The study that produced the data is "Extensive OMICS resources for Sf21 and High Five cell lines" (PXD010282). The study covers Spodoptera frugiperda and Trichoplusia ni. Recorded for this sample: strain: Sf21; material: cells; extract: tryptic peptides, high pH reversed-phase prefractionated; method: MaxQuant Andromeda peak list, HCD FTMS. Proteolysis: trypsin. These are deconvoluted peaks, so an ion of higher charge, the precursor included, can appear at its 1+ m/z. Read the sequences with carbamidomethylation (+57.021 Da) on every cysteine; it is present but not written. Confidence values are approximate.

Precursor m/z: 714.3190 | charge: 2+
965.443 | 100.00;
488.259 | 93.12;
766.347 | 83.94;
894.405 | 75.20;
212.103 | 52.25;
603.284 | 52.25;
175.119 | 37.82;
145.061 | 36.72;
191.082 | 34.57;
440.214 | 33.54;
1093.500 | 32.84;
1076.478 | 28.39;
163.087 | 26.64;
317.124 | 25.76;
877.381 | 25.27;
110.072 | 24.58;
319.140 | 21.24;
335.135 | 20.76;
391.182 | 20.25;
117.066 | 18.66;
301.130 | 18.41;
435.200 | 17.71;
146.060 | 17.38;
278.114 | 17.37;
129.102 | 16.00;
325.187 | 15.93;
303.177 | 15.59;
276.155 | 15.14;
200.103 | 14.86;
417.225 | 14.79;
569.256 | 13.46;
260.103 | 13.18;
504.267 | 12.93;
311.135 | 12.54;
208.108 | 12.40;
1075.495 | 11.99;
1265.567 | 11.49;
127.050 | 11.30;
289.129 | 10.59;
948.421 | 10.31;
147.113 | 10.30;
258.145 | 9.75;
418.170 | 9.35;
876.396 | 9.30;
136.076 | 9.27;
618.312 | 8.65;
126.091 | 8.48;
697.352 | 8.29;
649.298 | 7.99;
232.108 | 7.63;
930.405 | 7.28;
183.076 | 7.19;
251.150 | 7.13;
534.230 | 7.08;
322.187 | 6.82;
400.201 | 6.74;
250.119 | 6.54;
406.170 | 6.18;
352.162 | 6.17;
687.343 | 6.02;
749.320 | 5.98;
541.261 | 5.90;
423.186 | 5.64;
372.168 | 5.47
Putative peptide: GSW(kyn)QAQYDANQR
Estimated probability: 0.90
Also possible: none
Mods: oxidation to kynurenine on W3; Chemical formula: C59H86N20O22; Mass error: +0.6 ppm; Explained intensity: 63%; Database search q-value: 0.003; Organism: Spodoptera frugiperda; Neutral mass: 1426.623 Da; Residues whose order the peaks leave open: G1-S2
Assigned peaks:
  117.066 a2
  127.050 b2-H2O
  136.076 immonium Y
  145.061 b2
  175.119 y1
  200.103 int(QA)
  250.119 int(SW(kyn)-CO)
  260.103 int(SW(kyn)-H2O)
  278.114 int(SW(kyn))
  303.177 y2
  317.124 b3-H2O
  319.140 int(W(kyn)Q)
  335.135 b3
  406.170 int(SW(kyn)Q)
  417.225 y3
  488.259 y4
  534.230 b5
  603.284 y5
  749.320 y6-NH3
  766.347 y6
  876.396 y7-H2O
  877.381 y7-NH3
  894.405 y7
  948.421 y8-NH3
  965.443 y8
  1075.495 y9-H2O
  1076.478 y9-NH3
  1093.500 y9
  1265.567 y10-H2O